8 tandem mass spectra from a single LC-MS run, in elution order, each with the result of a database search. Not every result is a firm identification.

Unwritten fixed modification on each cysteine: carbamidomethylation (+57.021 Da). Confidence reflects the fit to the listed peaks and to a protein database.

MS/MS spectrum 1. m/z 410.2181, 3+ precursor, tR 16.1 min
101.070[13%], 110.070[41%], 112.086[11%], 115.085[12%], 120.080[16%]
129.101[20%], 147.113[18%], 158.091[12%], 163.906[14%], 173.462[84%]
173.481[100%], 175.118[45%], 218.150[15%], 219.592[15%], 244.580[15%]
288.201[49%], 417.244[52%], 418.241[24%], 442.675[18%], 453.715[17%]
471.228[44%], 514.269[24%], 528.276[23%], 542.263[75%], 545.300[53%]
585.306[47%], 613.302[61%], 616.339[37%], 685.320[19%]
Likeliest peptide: QRGEAAAQEIR
P(correct): 99%
Ions assigned:
175.118  y1
288.201  y2
417.244  y3
545.300  y4
616.339  y5
471.228  b4
542.263  b5
613.302  b6
158.091  y1-17
528.276  y4-17
101.070  a1
514.269  a5
585.306  a6
112.086  imm. R-17

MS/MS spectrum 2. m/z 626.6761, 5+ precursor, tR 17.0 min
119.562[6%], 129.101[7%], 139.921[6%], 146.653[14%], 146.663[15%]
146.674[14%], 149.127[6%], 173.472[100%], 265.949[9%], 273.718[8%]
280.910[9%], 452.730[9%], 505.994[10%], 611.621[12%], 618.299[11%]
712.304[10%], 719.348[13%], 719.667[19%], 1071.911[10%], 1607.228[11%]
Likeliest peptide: no reliable match

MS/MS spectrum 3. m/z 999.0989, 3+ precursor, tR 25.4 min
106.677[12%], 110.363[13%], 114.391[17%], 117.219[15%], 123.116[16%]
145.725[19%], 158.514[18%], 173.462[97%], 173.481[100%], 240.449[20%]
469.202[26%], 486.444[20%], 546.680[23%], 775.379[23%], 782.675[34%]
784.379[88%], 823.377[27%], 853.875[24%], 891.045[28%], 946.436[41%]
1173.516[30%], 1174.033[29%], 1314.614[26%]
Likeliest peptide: unidentified

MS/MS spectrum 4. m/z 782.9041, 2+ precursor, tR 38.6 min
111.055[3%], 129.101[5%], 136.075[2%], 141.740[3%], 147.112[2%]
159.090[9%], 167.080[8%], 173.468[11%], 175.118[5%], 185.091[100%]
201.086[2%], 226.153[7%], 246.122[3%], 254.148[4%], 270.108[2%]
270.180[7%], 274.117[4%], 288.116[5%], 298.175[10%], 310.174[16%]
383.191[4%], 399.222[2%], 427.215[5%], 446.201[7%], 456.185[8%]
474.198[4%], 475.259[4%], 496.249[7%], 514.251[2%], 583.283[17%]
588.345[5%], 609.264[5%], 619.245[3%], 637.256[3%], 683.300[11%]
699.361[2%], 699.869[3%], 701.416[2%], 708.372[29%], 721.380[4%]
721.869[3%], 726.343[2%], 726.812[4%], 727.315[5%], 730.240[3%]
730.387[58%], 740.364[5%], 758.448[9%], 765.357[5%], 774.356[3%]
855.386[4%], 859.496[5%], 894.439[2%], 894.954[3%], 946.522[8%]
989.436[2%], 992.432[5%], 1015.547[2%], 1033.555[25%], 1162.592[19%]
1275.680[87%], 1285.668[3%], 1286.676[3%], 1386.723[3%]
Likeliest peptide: not identified

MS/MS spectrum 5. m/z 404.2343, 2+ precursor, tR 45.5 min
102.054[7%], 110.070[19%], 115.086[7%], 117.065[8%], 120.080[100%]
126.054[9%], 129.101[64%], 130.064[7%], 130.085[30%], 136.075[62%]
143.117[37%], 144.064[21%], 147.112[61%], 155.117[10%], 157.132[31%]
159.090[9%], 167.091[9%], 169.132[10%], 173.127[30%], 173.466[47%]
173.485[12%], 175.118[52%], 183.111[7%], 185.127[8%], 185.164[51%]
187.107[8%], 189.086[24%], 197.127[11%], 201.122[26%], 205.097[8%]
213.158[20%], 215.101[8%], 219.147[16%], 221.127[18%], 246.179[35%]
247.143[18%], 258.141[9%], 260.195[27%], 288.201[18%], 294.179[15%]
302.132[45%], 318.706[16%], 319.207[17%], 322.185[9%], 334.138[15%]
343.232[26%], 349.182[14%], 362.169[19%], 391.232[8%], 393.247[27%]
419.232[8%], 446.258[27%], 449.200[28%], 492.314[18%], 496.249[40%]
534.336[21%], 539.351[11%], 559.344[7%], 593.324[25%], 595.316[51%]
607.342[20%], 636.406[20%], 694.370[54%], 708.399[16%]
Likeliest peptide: LSDVFVK
P(correct): 95%
Ions assigned:
147.112  y1
246.179  y2
393.247  y3
492.314  y4
607.342  y5
694.370  y6
201.122  b2
129.101  y1-18
130.085  y1-17
183.111  b2-18
173.127  a2
302.132  internal SDV
362.169  internal DVF
449.200  internal SDVF
120.080  imm. F

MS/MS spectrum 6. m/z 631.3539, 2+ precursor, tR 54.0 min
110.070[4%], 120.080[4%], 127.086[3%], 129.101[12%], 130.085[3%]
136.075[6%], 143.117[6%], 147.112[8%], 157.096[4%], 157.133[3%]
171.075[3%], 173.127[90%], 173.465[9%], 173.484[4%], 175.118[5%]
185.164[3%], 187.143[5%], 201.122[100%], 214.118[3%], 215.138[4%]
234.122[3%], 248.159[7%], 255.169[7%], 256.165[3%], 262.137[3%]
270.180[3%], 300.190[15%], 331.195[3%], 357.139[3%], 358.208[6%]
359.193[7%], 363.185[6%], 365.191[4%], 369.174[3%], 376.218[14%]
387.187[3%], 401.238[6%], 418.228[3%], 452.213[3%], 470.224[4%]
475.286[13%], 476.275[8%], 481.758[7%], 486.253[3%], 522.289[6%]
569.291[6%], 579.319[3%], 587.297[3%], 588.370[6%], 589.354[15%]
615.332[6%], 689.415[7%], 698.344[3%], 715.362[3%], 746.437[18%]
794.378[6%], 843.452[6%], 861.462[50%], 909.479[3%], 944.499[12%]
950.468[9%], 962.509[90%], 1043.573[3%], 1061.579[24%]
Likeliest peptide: unidentified

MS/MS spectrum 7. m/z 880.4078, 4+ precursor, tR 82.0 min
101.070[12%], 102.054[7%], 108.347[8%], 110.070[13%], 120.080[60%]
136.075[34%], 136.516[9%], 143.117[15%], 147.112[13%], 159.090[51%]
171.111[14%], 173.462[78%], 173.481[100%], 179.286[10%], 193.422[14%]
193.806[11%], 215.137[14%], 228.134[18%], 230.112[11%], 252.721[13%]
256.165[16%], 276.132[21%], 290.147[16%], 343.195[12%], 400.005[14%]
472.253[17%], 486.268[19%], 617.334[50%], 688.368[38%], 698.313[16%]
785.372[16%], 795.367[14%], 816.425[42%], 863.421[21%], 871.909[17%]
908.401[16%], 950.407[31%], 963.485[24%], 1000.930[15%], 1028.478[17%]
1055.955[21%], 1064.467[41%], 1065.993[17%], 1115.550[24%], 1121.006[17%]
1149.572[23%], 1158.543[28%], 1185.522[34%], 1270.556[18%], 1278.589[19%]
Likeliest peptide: HSDGSSETIELNHTFNETQIEWFQAGSALNR
P(correct): 90%
Ions assigned:
617.334  y6
688.368  y7
816.425  y8
963.485  y9
1149.572  y10
1270.556  b12
1064.467  b19^2
1121.006  b20^2
1185.522  b21^2
1278.589  b22^2
1055.955  b19-17^2
343.195  internal TQI
101.070  imm. Q
102.054  imm. E
110.070  imm. H
120.080  imm. F
159.090  imm. W

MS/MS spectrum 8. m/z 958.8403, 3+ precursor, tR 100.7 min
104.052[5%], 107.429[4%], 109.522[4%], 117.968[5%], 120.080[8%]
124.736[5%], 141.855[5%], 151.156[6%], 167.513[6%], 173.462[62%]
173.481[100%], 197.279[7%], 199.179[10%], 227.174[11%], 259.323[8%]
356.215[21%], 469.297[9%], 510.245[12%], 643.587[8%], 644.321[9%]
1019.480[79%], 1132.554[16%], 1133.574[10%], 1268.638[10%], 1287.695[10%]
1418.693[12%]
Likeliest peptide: ILELPYNGGDITMVLILPEEDTTLSK
P(correct): 60%
Ions assigned:
1019.480  y9
510.245  y9^2
1132.554  y10
227.174  b2
356.215  b3
469.297  b4
1268.638  b12-18
199.179  a2
104.052  imm. M

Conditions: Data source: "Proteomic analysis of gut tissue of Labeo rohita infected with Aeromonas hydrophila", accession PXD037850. The sample under study is from Labeo rohita. Proteomic comparison of intestine tissue of Labeo rohita (rohu) infected with Aeromonas hydrophila versus PBS-injected controls, sampled 48 hours after challenge. Label-free discovery proteomics on four pooled samples per group, with targeted SRM validation. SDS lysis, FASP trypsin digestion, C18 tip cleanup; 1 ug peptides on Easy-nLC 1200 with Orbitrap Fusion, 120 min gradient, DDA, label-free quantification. Recorded for this sample: material: intestine tissue; treatment: vehicle (PBS injection); time: 48 hours post infection. The digestion used trypsin. For these measurements the instrument was Orbitrap Fusion and fragmentation was done by HCD.